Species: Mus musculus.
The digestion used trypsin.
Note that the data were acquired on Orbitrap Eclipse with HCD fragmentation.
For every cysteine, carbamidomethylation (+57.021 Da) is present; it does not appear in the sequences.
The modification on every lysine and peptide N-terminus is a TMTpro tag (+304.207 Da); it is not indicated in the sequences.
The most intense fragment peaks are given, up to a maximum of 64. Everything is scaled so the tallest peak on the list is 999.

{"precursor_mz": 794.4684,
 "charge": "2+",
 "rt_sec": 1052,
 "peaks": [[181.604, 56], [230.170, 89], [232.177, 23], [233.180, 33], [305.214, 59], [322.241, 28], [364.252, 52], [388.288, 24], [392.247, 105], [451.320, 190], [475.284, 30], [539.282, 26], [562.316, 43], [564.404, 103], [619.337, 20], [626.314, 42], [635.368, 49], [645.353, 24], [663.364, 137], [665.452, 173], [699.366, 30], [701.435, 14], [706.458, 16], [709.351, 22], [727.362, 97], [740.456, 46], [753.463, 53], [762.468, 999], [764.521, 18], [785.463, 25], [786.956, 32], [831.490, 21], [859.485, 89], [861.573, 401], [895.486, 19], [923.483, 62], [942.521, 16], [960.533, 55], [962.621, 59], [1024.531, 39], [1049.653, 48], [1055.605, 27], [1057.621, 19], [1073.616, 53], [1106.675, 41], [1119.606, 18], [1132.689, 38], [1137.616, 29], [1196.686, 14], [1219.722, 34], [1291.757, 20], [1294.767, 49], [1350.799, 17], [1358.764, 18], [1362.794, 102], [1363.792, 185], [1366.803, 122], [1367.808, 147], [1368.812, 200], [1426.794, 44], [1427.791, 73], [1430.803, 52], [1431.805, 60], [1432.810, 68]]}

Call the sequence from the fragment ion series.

Neutral mass 1586.922 Da (precursor m/z 794.4684, 2+).

Series: y; read from: C-terminus; start: water plus a proton (19.018):
y1 451.320: +432.302 = K(+304.21)
y2 564.404: +113.084 = L/I
y3 665.452: +101.048 = T
y4 764.521: +99.069 = V
y5 861.573: +97.052 = P
y6 962.621: +101.048 = T
y7 1049.653: +87.032 = S
y8 1196.686: +147.033 = M(+15.99)
From the last y ion to the whole peptide (MH+): 391.24 = S with the terminal +304.21

b series, N-terminal end first, starting from the mass of a proton (1.007):
b1 392.247: +391.240 = S with the terminal +304.21
b2 539.282: +147.035 = M(+15.99)
b3 626.314: +87.032 = S
b4 727.362: +101.048 = T
b6 923.483: +196.121 = a gap consistent with P + V
b7 1024.531: +101.048 = T
b8 1137.616: +113.085 = L/I
Difference between MH+ less water and the last b ion: 432.30 = K(+304.21)

Peptide: SM(ox)STPVTLK | calculated mass: 1586.920 Da. Note that the steps do not separate L from I.

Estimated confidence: 99%
Explained peaks: 762.468 p-CH4SO^2+ | 861.573 y5 | 451.320 y1 | 665.452 y3 | 663.364 b4-CH4SO | 392.247 b1 | 564.404 y2 | 727.362 b4 | 859.485 b6-CH4SO | 923.483 b6 | 962.621 y6 | 305.214 whole tag | 960.533 b7-CH4SO | 1073.616 b8-CH4SO | 364.252 a1 | 1049.653 y7 | 562.316 b3-CH4SO | 626.314 b3 | 1024.531 b7 | 1132.689 y8-CH4SO | 699.366 a4 | 475.284 b2-CH4SO | 1137.616 b8 | 539.282 b2 | 785.463 p-H2O^2+ | 709.351 b4-H2O | 895.486 a6 | 1119.606 b8-H2O | 764.521 y4 | 1196.686 y8